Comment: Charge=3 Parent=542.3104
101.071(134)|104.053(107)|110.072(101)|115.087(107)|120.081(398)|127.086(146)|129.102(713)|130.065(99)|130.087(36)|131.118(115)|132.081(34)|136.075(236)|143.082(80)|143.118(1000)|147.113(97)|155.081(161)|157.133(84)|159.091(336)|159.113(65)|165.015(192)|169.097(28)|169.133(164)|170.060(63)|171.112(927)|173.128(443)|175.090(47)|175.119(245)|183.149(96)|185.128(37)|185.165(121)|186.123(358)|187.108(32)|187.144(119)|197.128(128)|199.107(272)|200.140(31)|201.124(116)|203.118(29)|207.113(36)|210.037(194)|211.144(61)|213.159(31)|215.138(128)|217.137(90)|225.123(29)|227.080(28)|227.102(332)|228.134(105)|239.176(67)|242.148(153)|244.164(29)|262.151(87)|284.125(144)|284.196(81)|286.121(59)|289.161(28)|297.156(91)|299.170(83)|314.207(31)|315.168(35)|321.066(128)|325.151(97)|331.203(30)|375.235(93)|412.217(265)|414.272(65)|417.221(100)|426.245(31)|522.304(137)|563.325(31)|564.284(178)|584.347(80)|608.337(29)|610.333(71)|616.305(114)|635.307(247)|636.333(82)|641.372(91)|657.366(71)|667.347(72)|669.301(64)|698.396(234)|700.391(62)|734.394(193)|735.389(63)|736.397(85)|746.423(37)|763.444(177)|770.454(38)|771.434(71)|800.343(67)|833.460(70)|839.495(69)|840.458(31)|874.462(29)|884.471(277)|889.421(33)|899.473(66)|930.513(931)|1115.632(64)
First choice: AVLPEGKPVVAFQNR
Certainty: confident
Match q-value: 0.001
Observed mass: 1623.909 Da
Peaks accounted for: immonium Q at 101.071; immonium F at 120.081; a2 at 143.118; b2 at 171.112; y1 at 175.119; int PEG at 284.125; b3 at 284.196; y2 at 289.161; int EGK-H2O at 297.156; int EGK at 315.168; int PEGK at 412.217; y3 at 417.221; y4 at 564.284; int PEGKPV at 608.337; y6 at 734.394; y7 at 833.460; y8 at 930.513; y10 at 1115.632

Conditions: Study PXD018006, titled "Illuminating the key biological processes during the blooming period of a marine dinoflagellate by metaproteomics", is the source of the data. Species sampled: Prorocentrum donghaiense. Trypsin digestion, Strata-X C18 desalting, high-pH reversed-phase fractionation into 10 fractions, each analysed twice by nano-LC-MS/MS on a Q Exactive HF, data-dependent top-30 acquisition, label-free. Sample details: material: cells (field phytoplankton); setting: coastal sea, dinoflagellate bloom area; extract: tryptic peptides, high-pH reversed-phase fraction. The peptides result from digestion with trypsin. Setup: Q Exactive HF, HCD.